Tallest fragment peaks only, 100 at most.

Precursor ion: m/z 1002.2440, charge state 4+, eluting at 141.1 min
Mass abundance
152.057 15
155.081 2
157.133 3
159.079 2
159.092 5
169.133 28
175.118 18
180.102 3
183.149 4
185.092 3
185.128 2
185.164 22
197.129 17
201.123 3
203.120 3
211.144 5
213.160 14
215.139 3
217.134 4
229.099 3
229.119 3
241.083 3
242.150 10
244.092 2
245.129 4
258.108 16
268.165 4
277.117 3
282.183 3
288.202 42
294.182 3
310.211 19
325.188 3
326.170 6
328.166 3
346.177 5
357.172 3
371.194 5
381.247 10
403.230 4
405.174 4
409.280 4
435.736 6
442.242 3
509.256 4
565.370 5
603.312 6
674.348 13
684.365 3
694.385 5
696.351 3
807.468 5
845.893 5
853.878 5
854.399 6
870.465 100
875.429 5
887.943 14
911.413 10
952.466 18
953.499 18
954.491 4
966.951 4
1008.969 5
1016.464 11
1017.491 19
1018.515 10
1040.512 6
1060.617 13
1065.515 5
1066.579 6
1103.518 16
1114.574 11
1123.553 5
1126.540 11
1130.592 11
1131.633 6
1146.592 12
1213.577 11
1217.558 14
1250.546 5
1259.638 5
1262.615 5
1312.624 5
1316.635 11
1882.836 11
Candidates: {"VLPVPMMNIINGGEHADNPIDIQEFMIM[Oxidation]PVAAEDIR": "90%"}
Calculated mass: 4004.9508 Da
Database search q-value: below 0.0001
Protein's organism: Ruegeria pomeroyi
Precursor neutral mass: 4004.947 Da
Residues whose order the peaks leave open: V1-L2, P5-M26, P29-V30, A32-E33
Ions assigned:
mz,ion
175.118,y1
185.164,a2
213.160,b2
242.150,internal-VAA
244.092,internal-GGE
268.165,internal-PVA
288.202,y2
294.182,internal-PVP
310.211,b3
325.188,internal-NPI
326.170,internal-PID
328.166,internal-VPM
371.194,internal-IQE
403.230,y3
405.174,internal-QEF
409.280,b4
435.736,y8^2
509.256,y9^2
603.312,y5
674.348,y6
696.351,internal-PIDIQE
870.465,y8
953.499,y9-CH4SO
1017.491,y9
1130.592,y10

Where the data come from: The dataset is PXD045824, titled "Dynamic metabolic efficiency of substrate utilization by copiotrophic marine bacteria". Organisms in this study: Alteromonas macleodii and Ruegeria pomeroyi DSS-3. Sample details: strain: DSS-3; material: cells; medium: glucose + acetate. The peptides come from proteins digested with trypsin. Mass spectrometer used: Orbitrap Fusion.